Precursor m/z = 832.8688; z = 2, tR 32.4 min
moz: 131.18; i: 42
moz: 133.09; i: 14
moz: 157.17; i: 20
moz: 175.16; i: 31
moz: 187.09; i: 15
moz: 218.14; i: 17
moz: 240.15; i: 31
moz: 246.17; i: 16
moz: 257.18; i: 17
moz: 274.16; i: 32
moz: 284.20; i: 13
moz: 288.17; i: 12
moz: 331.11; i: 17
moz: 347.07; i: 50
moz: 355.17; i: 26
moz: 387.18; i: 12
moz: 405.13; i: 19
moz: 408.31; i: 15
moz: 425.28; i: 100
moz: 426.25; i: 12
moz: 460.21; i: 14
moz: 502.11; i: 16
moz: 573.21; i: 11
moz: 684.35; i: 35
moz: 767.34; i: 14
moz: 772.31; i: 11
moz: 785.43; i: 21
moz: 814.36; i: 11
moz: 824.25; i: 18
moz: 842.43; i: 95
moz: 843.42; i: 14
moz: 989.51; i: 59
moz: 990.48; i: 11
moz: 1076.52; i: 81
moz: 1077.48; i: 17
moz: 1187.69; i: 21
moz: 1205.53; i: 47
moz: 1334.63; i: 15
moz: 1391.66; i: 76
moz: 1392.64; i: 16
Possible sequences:
1) LC(+57.02)GEESFGTGSDHIR | 90%
2) LC(+57.02)GEESFGTGSDHLR | 10%
The sequence fits with Ile and with Leu.
Modified residues: carbamidomethylation on C2
Chemical formula: C68H105N21O26S
Precursor error: -1.8 ppm
Matched intensity: 69%
Cleavages seen: 11 of 14
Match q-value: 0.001
Measured neutral mass: 1663.723 Da
Peptide ends: one end was not made by the enzyme
Peak annotations for the first candidate: y1 175.16, y2 288.17, y3 425.28, y6 684.35, y7 785.43, y8 842.43, y9 989.51, y10 1076.52, y11 1205.53, y12 1334.63, y13 1391.66, b2 274.16, b3 331.11, b4 460.21, y1-H2O 157.17, y3-NH3 408.31, a2 246.17, y14-H2O²⁺ or y7-H2O 767.34, y3 iso1 426.25, y8 iso1 843.42, y9 iso1 990.48, y10 iso1 1077.48, y13 iso1 1392.64

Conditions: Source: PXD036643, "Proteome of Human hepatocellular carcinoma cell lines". The sample was sourced from Homo sapiens. Sample conditions: run type: fraction series; strain: HCCLM3; material: cultured cells; health: hepatocellular carcinoma; medium: DMEM with 10% fetal bovine serum; extract: whole-cell lysate tryptic peptides, high-pH reversed-phase fractionated; fraction: 2. The protease here was trypsin. The instrument was Q Exactive HF, and the fragmentation method was HCD. Fragment masses are of low resolution, good to about 0.5 m/z.